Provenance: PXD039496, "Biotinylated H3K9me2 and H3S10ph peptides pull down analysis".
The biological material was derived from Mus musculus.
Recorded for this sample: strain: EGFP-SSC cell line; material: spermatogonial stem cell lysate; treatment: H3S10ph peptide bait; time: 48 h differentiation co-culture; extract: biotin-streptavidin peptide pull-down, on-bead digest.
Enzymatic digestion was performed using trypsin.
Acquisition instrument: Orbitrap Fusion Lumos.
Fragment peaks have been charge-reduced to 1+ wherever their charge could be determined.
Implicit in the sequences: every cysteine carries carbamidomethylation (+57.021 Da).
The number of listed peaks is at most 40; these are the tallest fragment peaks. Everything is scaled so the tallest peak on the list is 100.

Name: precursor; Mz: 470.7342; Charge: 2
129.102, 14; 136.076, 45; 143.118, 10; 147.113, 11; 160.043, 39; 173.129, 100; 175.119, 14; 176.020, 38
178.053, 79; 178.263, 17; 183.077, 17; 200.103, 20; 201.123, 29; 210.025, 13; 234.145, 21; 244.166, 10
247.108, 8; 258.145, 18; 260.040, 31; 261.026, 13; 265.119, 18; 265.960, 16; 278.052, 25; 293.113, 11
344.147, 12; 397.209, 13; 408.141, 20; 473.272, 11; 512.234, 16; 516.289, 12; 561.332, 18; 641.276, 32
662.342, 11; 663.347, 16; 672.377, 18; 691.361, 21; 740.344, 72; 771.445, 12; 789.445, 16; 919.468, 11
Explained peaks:
| m/z | ion |
|---|---|
| 147.113 | y1+ +K |
| 234.145 | y2+ +S |
| 397.209 | y3+ +Y |
| 512.234 | y4+ +D |
| 641.276 | y5+ +E |
| 740.344 | y6+ +V |
| 201.123 | b2+ +SL |
| 129.102 | y1-H2O+ |
| 173.129 | a2+ |
| 344.147 | int VED |
| 408.141 | int EDY |
| 136.076 | Y immonium |
Peptide: SLVEDYSK
Reliability: firm, 99%
PTMs: none
Elemental formula: C41H65N9O16
Calculated mass: 939.4549 Da
From protein: DNA mismatch repair protein Msh6 (Msh6, P54276)
Precursor neutral mass: 939.454 Da
Termini: one end was not made by the enzyme